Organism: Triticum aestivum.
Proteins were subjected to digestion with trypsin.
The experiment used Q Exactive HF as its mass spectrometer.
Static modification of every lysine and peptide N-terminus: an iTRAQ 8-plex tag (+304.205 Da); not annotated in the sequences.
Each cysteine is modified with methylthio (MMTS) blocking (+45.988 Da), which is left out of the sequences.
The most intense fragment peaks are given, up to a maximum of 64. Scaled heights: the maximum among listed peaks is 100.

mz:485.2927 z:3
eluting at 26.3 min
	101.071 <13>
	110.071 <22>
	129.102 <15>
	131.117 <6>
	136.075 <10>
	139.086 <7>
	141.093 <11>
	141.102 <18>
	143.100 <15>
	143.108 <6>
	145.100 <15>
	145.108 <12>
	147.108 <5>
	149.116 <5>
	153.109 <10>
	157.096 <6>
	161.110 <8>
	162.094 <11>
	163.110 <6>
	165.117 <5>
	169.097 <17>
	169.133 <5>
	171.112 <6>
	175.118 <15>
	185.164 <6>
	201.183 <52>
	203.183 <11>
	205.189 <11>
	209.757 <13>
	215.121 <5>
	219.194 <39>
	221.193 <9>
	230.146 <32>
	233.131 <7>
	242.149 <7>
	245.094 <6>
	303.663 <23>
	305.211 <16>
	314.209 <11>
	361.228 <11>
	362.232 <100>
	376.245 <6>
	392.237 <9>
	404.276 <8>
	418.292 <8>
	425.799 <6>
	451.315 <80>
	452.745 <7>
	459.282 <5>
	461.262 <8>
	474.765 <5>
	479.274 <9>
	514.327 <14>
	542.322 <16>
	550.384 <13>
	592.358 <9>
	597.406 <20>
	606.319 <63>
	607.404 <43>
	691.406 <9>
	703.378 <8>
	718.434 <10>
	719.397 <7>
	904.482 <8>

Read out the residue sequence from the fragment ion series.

Precursor m/z 485.2927, charge 3+, neutral mass 1452.856 Da.

Reading from the C-terminal end, the y series starts at water plus a proton (19.018):
y1 451.315: +432.297 = K(+304.21)
y2 550.384: +99.069 = V
y3 607.404: +57.020 = G
From: last y ion; to: whole peptide (MH+); difference: 846.46 = an unassigned stretch

b ladder from the N-terminus, baseline proton = 1.007:
b1 362.232: +361.225 = G with the terminal +304.21
b2 459.282: +97.050 = P
b3 606.319: +147.037 = M(+15.99)
b4 719.397: +113.078 = L/I
b6 904.482: +185.085 = a gap that fits A + N, or G + Q (order open)
Delta (MH+ - H2O - last b): 531.37 = a gap that fits K(+304.21) + V (order open)

b 719.397 plus y 607.404 differs from the neutral mass plus two protons by 128.07 = Q

So the match is GPM(ox)LQGVK, and its mass works out to 1452.858 Da. Caveat: nothing in these steps tells L from I.

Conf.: secure, 99%
Explained peaks: 451.32 (y1) | 550.38 (y2) | 607.40 (y3) | 362.23 (b1) | 459.28 (b2) | 606.32 (b3) | 719.40 (b4) | 904.48 (b6) | 718.43 (y4-NH3) | 542.32 (b3-CH4SO) | 691.41 (a4) | 101.07 (Q immonium) | 305.21 (cleaved tag)